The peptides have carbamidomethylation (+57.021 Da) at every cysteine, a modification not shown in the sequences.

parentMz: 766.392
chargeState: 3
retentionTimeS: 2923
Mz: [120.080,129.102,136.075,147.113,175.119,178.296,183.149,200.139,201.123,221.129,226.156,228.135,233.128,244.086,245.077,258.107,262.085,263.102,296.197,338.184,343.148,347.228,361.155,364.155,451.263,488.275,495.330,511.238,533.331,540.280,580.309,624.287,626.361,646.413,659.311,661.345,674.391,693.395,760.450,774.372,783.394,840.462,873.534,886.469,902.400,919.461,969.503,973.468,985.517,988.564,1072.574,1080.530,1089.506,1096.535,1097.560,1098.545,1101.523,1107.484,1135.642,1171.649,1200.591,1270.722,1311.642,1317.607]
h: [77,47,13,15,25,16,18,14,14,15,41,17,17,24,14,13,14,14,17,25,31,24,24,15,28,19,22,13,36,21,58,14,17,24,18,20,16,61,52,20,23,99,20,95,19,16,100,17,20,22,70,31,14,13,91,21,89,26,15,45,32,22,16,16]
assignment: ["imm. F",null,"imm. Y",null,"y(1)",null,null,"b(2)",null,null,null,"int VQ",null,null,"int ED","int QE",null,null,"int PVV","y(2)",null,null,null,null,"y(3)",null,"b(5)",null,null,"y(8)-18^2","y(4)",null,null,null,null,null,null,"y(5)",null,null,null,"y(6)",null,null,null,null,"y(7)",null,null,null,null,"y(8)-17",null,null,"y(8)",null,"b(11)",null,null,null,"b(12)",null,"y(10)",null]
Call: KAPVVMGSSEDVQEFLEIYR (0.90)
PTMs: none
Theoretical neutral mass: 2296.1409 Da
Explained intensity: 45%
Bonds covered: 12 of 19
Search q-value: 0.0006
Protein's organism: Mus musculus
Neutral mass: 2296.154 Da

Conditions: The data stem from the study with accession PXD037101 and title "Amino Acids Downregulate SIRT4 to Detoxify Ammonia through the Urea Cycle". Organism(s): Mus musculus. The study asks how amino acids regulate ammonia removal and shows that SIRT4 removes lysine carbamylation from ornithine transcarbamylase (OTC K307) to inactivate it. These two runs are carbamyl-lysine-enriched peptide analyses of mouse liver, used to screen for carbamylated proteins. Conditions of this sample: material: liver; extract: carbamyl-lysine peptide immunoenrichment. The sample was digested using trypsin. Data were collected with HCD fragmentation on Orbitrap Fusion Lumos.